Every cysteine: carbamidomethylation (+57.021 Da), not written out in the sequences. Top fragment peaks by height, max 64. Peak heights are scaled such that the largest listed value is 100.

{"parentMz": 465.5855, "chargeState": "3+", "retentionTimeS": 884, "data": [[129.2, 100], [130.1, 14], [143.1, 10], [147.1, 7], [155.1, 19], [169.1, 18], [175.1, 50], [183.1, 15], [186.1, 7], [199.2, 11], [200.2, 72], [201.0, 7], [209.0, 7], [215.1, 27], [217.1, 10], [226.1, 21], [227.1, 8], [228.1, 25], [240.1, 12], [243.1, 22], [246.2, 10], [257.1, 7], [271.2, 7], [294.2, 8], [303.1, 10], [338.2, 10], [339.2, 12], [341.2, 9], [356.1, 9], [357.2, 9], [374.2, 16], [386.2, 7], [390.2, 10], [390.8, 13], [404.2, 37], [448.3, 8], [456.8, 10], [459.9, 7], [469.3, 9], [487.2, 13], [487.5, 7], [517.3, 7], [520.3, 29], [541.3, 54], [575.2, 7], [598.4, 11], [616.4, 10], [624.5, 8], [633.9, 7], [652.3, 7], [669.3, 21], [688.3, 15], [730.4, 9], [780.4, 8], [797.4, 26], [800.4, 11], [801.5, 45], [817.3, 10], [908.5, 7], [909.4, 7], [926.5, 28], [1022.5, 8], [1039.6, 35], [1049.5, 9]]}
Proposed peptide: KNILEQQHTQR
How sure: 99%
Theoretical neutral mass: 1393.7426 Da; Explained intensity: 45%; Bonds covered: 10 of 10; Source protein: Polyadenylate-binding protein (AB1Y20_007523, A0AB34IY51); Position in protein: 374-384; Species: Prymnesium parvum
Labelled peaks: 175.1 [y1+]; 215.1 [a2+]; 226.1 [b2-NH3+]; 243.1 [b2+]; 271.2 [y4++]; 303.1 [y2+]; 338.2 [b3-H2O+]; 339.2 [b3-NH3+]; 356.1 [b3+]; 386.2 [y3-H2O+]; 390.2 [y6-H2O++]; 404.2 [y3+]; 459.9 [prec-H2O+++]; 469.3 [b4+]; 520.3 [y8++]; 541.3 [y4+]; 598.4 [b5+]; 633.9 [y10++]; 652.3 [y5-NH3+]; 669.3 [y5+]; 780.4 [y6-NH3+]; 797.4 [y6+]; 908.5 [y7-H2O+]; 909.4 [y7-NH3+]; 926.5 [y7+]; 1022.5 [y8-NH3+]; 1039.6 [y8+]

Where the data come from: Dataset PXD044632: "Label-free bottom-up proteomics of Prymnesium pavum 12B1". Organism(s): Prymnesium parvum. Sample details: strain: 12B1; material: lyophilized cell pellet; extract: tryptic peptides (urea/SDS lysate). Proteins were proteolysed with trypsin. Precursors were fragmented using HCD; instrument: Orbitrap Fusion. The fragment scans are low resolution (about ±0.5 m/z).